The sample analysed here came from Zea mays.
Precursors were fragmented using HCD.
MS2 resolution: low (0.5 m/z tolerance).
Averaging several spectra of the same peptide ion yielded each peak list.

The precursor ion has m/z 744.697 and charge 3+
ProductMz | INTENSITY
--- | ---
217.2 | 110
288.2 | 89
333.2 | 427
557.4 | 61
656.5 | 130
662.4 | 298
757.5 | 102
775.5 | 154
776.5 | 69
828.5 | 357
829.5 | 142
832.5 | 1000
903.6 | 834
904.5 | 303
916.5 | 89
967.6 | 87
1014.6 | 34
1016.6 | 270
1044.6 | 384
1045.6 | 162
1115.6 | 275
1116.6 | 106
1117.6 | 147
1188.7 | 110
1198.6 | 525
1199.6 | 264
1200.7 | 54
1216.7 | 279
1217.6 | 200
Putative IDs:
- DALREGGESEATLAGLVDDWK: fairly high, 90%
Modifications: none
Matched intensity: 94%
Cleavages seen: 9 of 20
Order taken from the database: D1-E8, S9-E10, V17-D19, W20-K21
Fragment assignments:
mz,ion
832.5,y7
903.6,y8
1198.6,b12-H2O
333.2,y2
1044.6,b10
828.5,b8
904.5,y8 isotope
662.4,y5
1216.7,b12
1115.6,b11
1016.6,y9
1199.6,b12-H2O isotope
1217.6,b12 isotope
1045.6,b10 isotope
775.5,y6
1117.6,y10
829.5,b8 isotope
656.5,b13-H2O^2+
1188.7,y11
1116.6,b11 isotope
757.5,y6-H2O
776.5,y6 isotope
557.4,a5
1014.6,y19-H2O^2+